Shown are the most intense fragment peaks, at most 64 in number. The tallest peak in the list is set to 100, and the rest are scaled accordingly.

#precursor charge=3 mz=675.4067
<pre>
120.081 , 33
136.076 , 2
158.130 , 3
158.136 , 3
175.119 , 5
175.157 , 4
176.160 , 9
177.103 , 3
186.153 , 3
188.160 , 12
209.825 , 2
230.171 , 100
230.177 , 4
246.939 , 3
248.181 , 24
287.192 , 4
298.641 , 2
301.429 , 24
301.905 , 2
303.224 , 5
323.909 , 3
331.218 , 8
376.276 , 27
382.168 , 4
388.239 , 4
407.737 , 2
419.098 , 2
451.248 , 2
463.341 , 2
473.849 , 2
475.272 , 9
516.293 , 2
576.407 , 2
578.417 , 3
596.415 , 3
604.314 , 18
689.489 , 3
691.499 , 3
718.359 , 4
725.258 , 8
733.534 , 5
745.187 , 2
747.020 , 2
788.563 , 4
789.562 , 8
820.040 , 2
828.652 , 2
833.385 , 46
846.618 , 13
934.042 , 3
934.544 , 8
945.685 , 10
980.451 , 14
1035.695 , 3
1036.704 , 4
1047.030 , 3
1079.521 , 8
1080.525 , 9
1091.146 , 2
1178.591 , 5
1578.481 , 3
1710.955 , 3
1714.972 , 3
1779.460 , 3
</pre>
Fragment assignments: intact tag 230.17; b6 833.39; imm(F) 120.08; y1 376.28; b4 604.31; b7 980.45; y3 846.62; y4 945.69; b3 475.27; b8 M+1 1080.53; b1 331.22; b8 1079.52; a1 303.22; b9 1178.59; y2 733.53; b5 718.36; b2 388.24; y6^2 596.42
Best hit: [TMT6plex]-TGSENDFVVLK[TMT6plex]K[TMT6plex], firm, 99%
Elemental formula: C83[13C]12H157N18[15N]3O26; Mass error: +3.0 ppm; Intensity explained: 61%; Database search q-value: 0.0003

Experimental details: The sample under study is from Mus musculus. Conditions of this sample: run type: fraction series; material: hippocampus; time: 12 months of age; extract: RIPA-insoluble fraction (8 M urea, 2% SDS); tmt mix: wild type and N40K transgenic; fraction: 15. Enzymatic digestion was performed using trypsin. MS2 spectra: HCD, acquired on Q Exactive HF.